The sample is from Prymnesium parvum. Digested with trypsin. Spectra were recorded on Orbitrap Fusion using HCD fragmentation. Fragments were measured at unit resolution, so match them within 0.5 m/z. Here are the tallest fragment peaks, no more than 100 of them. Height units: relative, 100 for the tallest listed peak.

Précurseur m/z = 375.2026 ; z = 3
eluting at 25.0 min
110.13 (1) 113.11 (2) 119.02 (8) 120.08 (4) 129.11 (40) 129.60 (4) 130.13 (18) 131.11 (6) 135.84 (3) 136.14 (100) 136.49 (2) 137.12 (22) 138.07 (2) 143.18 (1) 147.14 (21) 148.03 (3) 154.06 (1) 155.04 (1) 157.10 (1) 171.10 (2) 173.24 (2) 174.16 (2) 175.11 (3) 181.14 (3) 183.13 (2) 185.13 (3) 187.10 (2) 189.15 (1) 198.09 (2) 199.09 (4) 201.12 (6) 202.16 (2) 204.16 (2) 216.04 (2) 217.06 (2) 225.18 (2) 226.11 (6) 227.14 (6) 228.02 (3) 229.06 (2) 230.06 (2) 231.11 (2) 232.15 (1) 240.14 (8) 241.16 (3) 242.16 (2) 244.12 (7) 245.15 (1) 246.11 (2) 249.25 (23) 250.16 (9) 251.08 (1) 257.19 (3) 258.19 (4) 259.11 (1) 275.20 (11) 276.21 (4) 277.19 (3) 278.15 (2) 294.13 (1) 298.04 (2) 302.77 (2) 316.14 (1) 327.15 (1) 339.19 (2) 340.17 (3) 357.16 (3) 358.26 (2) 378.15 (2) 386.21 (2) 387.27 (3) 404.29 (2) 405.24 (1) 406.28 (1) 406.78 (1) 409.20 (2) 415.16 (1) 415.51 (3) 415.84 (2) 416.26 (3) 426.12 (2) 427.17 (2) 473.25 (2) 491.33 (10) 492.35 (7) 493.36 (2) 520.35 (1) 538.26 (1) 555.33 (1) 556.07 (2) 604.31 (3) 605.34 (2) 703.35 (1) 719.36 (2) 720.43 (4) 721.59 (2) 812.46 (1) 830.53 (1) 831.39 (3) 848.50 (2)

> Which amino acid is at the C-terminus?
K (lysine).

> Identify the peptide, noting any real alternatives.
* YIQDLSEKK - high, 99%

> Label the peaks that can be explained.
imm Y 136.14; y1-H2O 129.11; a2 249.25; y1 147.14; y2 275.20; y4 491.33; b6 720.43; y5 604.31; b6 13C 721.59

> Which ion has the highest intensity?
m/z 136.14 = imm Y; the immonium ion of tyrosine.

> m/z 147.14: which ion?
Ion: y1. m/z: 147.14. Corresponds to the last residue (K), charge 1+.